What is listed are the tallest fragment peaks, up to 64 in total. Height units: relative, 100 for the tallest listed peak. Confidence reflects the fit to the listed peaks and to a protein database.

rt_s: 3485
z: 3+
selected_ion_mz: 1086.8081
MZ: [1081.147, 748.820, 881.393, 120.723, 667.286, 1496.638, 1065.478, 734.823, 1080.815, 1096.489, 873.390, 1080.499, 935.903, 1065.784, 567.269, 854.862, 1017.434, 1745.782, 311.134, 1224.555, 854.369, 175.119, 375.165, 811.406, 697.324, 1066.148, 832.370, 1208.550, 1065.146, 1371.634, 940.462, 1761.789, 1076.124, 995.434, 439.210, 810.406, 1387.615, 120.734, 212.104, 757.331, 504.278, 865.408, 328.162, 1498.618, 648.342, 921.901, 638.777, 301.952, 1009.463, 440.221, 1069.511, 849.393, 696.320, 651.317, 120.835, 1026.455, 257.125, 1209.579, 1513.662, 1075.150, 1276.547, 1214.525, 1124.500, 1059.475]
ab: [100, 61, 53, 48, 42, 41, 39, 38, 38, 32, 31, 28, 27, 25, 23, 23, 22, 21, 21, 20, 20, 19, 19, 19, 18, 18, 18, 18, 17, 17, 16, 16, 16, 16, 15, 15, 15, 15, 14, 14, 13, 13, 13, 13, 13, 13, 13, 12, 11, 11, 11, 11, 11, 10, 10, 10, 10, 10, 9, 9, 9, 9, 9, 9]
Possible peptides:
1) QAQQQQHYGSHGYPNYYQSQTEMSLER (90%)
Calculated mass: 3257.4221 Da
Bonds covered: 8 of 26
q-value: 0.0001
Residues whose order the peaks leave open: Q1-Q3, Q4-H7, Y8-Y13, P14-Y17, S19-Q20, T21-M23, S24-E26
Fragment matches: prec-NH3³⁺ (1081.15); b13-NH3²⁺ (748.82); b12-NH3²⁺ (667.29); b13-NH3 (1496.64); prec-H2O³⁺ (1080.82); y14²⁺ (873.39); y9 (1080.50); b16-NH3²⁺ (935.90); b17-NH3²⁺ (1017.43); y14 (1745.78); b3-NH3 (311.13); b15-NH3²⁺ (854.37); y1 (175.12); int(YPN) (375.17); b7-NH3 (832.37); y10 (1208.55); b8-NH3 (995.43); int(PN) (212.10); b13²⁺ (757.33); y4 (504.28); y7 (865.41); b3 (328.16); b11-NH3²⁺ (638.78); b7 (849.39); int(QQ) (257.13); b13 (1513.66); b11-NH3 (1276.55)

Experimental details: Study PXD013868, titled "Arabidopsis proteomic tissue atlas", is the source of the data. Species: Arabidopsis thaliana. Conditions of this sample: strain: Columbia-0; genotype: wild type. The sample was digested using trypsin. Recorded with HCD fragmentation (instrument: Q Exactive HF).